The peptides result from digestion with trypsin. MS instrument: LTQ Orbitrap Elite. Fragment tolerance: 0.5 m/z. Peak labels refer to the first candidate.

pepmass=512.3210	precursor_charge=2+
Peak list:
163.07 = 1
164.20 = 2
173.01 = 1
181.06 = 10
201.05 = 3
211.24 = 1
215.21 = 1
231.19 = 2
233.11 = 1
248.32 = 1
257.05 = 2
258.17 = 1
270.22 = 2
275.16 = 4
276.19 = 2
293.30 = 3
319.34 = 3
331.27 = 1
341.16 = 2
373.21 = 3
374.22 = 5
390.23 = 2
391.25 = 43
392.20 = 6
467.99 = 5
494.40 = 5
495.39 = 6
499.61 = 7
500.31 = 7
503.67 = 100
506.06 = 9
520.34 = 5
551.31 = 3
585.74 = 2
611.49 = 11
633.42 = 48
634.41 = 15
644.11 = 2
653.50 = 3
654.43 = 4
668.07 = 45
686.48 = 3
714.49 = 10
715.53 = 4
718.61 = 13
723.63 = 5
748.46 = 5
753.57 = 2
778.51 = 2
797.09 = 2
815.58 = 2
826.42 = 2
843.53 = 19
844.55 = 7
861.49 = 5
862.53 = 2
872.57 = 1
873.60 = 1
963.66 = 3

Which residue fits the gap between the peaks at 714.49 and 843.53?
With a residue mass of 129.04, glutamate (E) matches the gap of 129.04.

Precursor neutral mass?
Applying (m/z − 1.00728) × 2 yields 1022.627 Da.

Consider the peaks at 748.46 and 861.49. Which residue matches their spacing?
The interval measures 113.03 and matches leucine or isoleucine (L/I), residue mass 113.08.

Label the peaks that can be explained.
181.06 [y1], 520.34 [y4], 633.42 [y5], 748.46 [y6], 861.49 [y7], 276.19 [b2], 391.25 [b3], 714.49 [b6], 843.53 [b7], 373.21 [b3-H2O], 374.22 [b3-NH3], 826.42 [b7-NH3], 686.48 [a6], 815.58 [a7], 503.67 [precursor-H2O^2], 392.20 [b3 iso1], 634.41 [y5 iso1], 715.53 [b6 iso1], 862.53 [y7 iso1]

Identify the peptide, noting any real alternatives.
R[+6.0201]LDLPIER[+6.0201]
Match probability: 99%
Close rivals: none